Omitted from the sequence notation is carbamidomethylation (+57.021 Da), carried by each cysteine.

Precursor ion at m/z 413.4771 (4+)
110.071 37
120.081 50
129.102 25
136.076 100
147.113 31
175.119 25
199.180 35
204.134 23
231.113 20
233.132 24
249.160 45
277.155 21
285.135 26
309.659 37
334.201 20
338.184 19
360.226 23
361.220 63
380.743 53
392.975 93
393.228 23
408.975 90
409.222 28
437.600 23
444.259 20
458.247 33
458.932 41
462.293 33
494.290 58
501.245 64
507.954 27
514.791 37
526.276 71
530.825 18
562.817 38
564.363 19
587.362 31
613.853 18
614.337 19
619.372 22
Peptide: EFHLHLRLPM(+15.99)SVR - high
Modifications: oxidation on M10 | Elemental formula: C74H119N23O18S | Share of listed intensity explained: 44% | Backbone bonds with an ion: 7 of 12 | Stretches of unproven order: L6-M10, S11-V12
Peak identities: 408.98 is p-H2O++++; 361.22 is y3; 494.29 is y8++; 120.08 is immonium F; 458.93 is y11+++; 562.82 is y9++; 110.07 is immonium H; 514.79 is b8-H2O++; 458.25 is b7-H2O++; 462.29 is y8-CH4SO++; 587.36 is y10-CH4SO++; 409.22 is p-NH3++++; 507.95 is y12+++; 175.12 is y1; 619.37 is y10++; 444.26 is y4-CH4SO; 530.83 is y9-CH4SO++

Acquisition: The specimen is from Homo sapiens. The protease here was trypsin. MS/MS fragmentation: HCD.